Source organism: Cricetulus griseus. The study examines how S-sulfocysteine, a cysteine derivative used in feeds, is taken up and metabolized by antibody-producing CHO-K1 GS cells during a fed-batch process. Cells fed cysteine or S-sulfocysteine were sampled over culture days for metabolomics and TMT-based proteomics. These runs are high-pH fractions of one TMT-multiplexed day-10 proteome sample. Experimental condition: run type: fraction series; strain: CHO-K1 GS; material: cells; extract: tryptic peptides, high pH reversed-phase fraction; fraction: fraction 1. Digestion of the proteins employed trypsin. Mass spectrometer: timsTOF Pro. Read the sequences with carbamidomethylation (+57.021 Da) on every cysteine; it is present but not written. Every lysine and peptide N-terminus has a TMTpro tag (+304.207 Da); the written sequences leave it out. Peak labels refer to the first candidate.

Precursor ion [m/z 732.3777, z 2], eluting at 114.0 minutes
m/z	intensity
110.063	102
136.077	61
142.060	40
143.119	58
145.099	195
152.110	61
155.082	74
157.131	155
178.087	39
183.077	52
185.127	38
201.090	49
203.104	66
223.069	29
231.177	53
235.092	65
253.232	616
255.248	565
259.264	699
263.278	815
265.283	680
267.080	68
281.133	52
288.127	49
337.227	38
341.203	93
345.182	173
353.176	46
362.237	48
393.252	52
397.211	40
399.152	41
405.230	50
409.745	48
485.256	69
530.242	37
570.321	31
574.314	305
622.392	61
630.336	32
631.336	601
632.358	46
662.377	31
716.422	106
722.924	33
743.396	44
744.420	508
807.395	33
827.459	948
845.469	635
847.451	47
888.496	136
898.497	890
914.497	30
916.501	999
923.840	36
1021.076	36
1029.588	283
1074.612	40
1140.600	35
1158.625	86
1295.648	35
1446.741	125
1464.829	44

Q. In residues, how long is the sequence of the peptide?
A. The peptide is 12 residues long.

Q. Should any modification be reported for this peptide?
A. Modifications to report: none.

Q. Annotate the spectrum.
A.
int AL 185.127
y2 235.092
b1 362.237
y5-H2O 530.242
b3 574.314
b4 631.336
a5 716.422
b5 744.420
b6-H2O 827.459
b6 845.469
b7-H2O 898.497
b7 916.501
b8 1029.588
b9 1158.625

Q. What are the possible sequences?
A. GPDGLTALEATD
ID confidence: 0.99

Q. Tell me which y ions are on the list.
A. y2.

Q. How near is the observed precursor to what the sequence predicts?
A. With a calculated m/z of 732.3811, the error comes to -4.6 ppm.

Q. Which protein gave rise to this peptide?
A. Myotrophin (Mtpn, A0A8C2QDS1), residues 98 to 109.

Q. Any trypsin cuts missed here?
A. None present.